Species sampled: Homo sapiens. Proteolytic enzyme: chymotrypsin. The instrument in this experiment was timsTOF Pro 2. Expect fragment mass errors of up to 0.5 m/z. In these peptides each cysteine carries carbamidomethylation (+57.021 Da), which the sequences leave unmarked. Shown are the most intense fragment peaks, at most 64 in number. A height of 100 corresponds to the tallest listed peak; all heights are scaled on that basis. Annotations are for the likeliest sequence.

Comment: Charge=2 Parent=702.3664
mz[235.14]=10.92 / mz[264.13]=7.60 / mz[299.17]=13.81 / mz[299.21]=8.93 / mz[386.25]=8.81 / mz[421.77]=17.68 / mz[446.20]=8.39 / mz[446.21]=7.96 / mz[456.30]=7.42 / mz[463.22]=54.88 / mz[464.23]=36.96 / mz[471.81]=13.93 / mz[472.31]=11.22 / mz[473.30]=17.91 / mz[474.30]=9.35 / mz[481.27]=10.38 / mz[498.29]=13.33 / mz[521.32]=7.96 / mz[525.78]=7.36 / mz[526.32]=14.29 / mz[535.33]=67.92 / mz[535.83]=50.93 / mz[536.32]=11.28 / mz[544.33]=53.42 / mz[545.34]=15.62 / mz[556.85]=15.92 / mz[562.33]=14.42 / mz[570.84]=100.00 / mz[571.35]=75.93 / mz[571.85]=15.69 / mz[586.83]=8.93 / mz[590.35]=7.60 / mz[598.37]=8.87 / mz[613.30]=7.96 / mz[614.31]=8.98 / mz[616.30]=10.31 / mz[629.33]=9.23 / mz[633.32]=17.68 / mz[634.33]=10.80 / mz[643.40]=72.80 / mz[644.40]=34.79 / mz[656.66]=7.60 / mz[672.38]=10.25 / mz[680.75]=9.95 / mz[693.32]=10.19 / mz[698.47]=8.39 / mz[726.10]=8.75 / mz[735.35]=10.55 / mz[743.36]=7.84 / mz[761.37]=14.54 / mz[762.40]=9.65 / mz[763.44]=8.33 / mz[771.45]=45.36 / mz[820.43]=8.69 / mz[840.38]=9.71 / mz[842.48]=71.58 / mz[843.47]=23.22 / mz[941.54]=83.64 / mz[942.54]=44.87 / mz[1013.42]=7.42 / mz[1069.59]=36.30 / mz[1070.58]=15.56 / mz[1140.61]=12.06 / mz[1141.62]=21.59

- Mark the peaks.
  {"b12++": 570.84, "b10": 941.54, "b7": 643.40, "b9": 842.48, "b11++": 535.33, "y4": 463.22, "b6": 544.33, "b8": 771.45, "b10 isotope": 942.54, "b11": 1069.59, "b7 isotope": 644.40, "b9 isotope": 843.47, "y11-NH3": 1141.62, "b5": 473.30, "y6": 633.32, "b6 isotope": 545.34, "b11 isotope": 1070.58, "y7": 761.37, "y5": 562.33, "b6-H2O": 526.32, "b12": 1140.61, "y6-NH3": 616.30, "prec-H2O++": 693.32, "b8++": 386.25, "y4-NH3": 446.20, "y2": 264.13, "b5-NH3": 456.30, "y10-NH3": 1013.42}

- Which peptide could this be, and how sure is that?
  #1 GTSKVAVQAVQAMN (0.99)

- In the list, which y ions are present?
  y2, y4, y5, y6 and y7.

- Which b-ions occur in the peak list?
  b5, b6, b7, b8, b9, b10, b11 and b12.